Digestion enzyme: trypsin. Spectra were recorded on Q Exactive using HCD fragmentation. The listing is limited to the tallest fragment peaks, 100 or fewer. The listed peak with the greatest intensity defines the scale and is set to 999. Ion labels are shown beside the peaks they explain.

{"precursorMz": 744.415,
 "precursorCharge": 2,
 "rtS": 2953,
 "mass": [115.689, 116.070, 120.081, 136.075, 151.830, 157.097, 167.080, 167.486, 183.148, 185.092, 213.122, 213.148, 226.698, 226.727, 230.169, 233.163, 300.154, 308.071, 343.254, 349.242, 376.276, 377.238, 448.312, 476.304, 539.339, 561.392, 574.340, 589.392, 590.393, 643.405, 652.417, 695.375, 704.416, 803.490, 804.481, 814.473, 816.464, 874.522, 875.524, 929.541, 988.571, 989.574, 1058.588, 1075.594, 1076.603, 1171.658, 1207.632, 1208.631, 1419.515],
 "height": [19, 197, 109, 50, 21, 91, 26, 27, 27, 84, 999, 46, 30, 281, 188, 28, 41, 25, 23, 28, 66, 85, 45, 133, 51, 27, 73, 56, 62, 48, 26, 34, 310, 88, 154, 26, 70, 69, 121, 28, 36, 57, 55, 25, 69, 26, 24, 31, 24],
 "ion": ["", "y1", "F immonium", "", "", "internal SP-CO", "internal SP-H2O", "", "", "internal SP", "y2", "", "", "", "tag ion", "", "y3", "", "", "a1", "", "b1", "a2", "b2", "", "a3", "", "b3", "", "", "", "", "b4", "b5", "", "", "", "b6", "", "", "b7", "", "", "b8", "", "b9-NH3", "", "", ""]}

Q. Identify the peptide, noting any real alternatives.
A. (+229.16)-FVIDVANSLSPP
Reliability: firm, 99%